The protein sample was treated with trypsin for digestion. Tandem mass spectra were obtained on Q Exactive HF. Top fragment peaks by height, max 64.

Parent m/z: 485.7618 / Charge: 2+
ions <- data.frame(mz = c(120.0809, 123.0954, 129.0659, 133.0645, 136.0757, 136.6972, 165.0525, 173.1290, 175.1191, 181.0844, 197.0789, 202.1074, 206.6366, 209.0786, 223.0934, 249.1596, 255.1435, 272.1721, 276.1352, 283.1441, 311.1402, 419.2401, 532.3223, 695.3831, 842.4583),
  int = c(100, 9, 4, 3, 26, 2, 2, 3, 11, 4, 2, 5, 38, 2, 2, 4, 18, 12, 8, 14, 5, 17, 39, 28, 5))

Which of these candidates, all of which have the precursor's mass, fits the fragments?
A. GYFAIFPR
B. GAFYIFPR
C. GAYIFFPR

B.

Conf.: 0.99
Peak identities: 120.08: imm F, 129.07: b2, 136.08: imm Y, 175.12: y1, 255.14: y2-NH3, 272.17: y2, 276.14: b3, 283.14: internal-FY-CO, 311.14: internal-FY, 419.24: y3, 532.32: y4, 695.38: y5, 842.46: y6